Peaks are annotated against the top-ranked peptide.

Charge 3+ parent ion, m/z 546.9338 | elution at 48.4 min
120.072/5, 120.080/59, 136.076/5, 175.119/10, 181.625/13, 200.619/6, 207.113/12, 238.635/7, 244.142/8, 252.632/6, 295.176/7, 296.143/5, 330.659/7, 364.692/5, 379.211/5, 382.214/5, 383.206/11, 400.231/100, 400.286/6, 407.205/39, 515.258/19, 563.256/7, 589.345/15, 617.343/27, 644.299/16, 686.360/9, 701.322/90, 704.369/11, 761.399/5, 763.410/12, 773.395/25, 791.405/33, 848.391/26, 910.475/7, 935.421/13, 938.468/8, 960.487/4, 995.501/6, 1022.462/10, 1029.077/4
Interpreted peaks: [(400.231, "y(3)"), (701.322, "y(6)"), (120.080, "imm(F)"), (407.205, "b(3)"), (791.405, "b(7)"), (617.343, "b(5)"), (848.391, "y(7)"), (773.395, "b(7)-H2O"), (515.258, "y(4)"), (644.299, "y(5)"), (589.345, "a(5)"), (935.421, "y(8)"), (763.410, "a(7)"), (704.369, "b(6)"), (383.206, "y(3)-NH3"), (175.119, "y(1)"), (1022.462, "y(9)"), (686.360, "b(6)-H2O"), (244.142, "b(2)"), (938.468, "b(8)"), (910.475, "a(8)"), (252.632, "b(4)++"), (995.501, "b(9)"), (200.619, "y(3)++"), (379.211, "a(3)"), (136.076, "imm(Y)")]
Suggested sequence: SRYPISSFGEDPQR
Est. probability: 0.99
Could also be: -
Mods: none
Elemental formula: C71H107N21O24
Theoretical neutral mass: 1637.7798 Da
Precursor mass error: -0.1 ppm
Matched intensity: 86%
Bonds covered: 11 of 13
Neutral mass: 1637.780 Da
Order taken from the database: S1-R2, P12-Q13

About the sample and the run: Derived from Arabidopsis thaliana. Recorded for this sample: genotype: DCS3 overexpression (HA tag); treatment: immunoprecipitation bait DCS3 (HA tag). The digesting enzyme was trypsin. Acquisition details: instrument Orbitrap Fusion, fragmentation HCD.